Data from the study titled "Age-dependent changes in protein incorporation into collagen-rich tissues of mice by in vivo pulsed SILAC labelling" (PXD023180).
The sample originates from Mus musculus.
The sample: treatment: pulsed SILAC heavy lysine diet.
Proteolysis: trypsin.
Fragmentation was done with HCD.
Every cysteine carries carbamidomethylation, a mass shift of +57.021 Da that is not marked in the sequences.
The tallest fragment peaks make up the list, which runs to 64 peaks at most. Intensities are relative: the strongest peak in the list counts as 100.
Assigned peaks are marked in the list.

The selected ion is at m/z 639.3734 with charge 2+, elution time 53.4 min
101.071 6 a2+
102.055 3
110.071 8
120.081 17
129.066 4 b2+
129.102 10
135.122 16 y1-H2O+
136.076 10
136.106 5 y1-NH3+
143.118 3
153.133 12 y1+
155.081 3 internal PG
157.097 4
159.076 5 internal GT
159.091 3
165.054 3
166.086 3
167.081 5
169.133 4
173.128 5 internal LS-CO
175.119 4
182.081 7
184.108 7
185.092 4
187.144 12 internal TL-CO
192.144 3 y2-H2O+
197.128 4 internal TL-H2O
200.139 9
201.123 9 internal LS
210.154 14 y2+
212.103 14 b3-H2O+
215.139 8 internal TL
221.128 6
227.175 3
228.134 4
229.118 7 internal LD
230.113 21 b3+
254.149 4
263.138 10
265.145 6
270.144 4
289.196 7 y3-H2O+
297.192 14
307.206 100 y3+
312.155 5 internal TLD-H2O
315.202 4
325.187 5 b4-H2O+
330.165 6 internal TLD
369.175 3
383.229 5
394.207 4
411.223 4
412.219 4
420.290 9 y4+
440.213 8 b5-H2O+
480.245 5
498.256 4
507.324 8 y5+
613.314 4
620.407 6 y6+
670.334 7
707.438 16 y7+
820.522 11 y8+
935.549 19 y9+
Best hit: AGTLDLSLSLPGK(+6) - 99%
Elemental formula: C50[13C]6H98N14O19
Calculated monoisotopic mass: 1276.7334 Da
Error: -0.9 ppm
Explained intensity: 64%
Protein match: Thrombospondin-1 (Thbs1, P35441)
Protein positions: 125-137
Protein's organism: Mus musculus